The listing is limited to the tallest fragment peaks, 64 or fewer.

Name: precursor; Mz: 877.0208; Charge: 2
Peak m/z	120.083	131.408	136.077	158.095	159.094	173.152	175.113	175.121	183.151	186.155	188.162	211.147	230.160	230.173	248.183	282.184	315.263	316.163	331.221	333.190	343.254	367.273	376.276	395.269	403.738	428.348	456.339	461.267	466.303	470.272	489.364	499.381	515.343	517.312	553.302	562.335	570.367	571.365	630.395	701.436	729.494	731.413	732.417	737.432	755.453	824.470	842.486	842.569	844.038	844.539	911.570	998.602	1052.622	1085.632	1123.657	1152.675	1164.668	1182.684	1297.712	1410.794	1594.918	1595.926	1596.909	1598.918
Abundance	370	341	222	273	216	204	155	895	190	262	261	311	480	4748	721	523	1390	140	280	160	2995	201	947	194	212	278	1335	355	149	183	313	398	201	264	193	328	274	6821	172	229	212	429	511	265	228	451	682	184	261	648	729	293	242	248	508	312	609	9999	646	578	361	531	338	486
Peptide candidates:
1. [TMT6plex]-LLDPSSPLALALSAR 99%
Elemental formula: C76[13C]4H138N19[15N]O23 | Precursor error: -4.4 ppm | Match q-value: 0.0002 | Protein: SH3 and multiple ankyrin repeat domains protein 2 (SHANK2, Q9UPX8) | Protein positions: 1209-1223 | Species: Homo sapiens | Order not shown by the fragments: P7-L8, A11-L12, S13-A14
Interpreted peaks: 158.095 = y1-NH3 | 175.121 = y1 | 183.151 = internal-PL-CO | 211.147 = internal-PL | 230.173 = tag ion | 282.184 = internal-PLA | 315.263 = a1 | 316.163 = y3-NH3 | 333.190 = y3 | 343.254 = b1 | 395.269 = internal-PLAL | 428.348 = a2 | 456.339 = b2 | 466.303 = internal-PLALA | 517.312 = y5 | 553.302 = internal-PSSPLA | 571.365 = b3 | 630.395 = y6 | 701.436 = y7 | 737.432 = b5-H2O | 755.453 = b5 | 824.470 = b6-H2O | 842.486 = b6 | 911.570 = y9 | 998.602 = y10 | 1052.622 = b8 | 1085.632 = y11 | 1123.657 = b9 | 1164.668 = y12-H2O | 1182.684 = y12 | 1297.712 = y13 | 1410.794 = y14

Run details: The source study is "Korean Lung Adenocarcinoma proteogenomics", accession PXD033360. The material is from Homo sapiens. Digestion: trypsin. The fragmentation method was HCD, and the measurements were made on Q Exactive.